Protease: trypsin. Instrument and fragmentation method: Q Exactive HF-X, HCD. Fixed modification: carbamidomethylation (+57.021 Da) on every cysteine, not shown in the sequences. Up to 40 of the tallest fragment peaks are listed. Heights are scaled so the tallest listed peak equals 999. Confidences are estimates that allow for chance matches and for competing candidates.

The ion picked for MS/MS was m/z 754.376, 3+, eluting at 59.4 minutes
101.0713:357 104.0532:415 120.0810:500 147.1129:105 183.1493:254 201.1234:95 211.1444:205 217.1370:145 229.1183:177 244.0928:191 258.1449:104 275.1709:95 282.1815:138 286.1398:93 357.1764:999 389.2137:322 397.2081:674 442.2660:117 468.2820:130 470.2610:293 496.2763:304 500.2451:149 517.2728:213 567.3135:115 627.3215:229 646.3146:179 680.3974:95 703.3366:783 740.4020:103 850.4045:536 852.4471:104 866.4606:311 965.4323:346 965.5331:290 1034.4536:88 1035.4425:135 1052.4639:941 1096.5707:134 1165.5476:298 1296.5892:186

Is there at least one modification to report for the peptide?
The answer is no.

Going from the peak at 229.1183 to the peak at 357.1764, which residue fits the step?
The two peaks differ by 128.0581; this matches glutamine (Q), residue mass 128.0586.

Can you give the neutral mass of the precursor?
Multiplying (m/z − 1.00728) by 3 gives a neutral mass of 2260.106 Da.

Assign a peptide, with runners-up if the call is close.
#1 IDQLPIADVMISDFGEQNQK, 0.99

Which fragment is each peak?
357.1764: b3, 1052.4639: y9, 703.3366: y6, 397.2081: internal PIAD, 850.4045: y7, 120.0810: F immonium, 104.0532: M immonium, 101.0713: Q immonium, 965.4323: y8, 389.2137: y3, 866.4606: b8, 496.2763: internal PIADV, 1165.5476: y10, 470.2610: b4, 965.5331: b9, 183.1493: internal LP-CO, 627.3215: internal PIADVM, 517.2728: y4, 211.1444: internal LP, 244.0928: internal DQ, 1296.5892: y11, 646.3146: y5, 229.1183: b2, 500.2451: y4-NH3, 282.1815: internal PIA, 1035.4425: y9-NH3, 1096.5707: b10, 442.2660: a4, 567.3135: b5, 147.1129: y1, 258.1449: y2-NH3, 201.1234: a2, 680.3974: b6, 275.1709: y2, 286.1398: internal ADV, 1034.4536: y9-H2O

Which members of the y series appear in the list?
y1, y2, y3, y4, y5, y6, y7, y8, y9, y10 and y11.

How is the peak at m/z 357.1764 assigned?
m/z 357.1764 corresponds to b3, i.e. the first 3 residues (IDQ), charge 1+.

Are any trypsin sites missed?
The peptide contains none.

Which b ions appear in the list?
b2, b3, b4, b5, b6, b8, b9 and b10.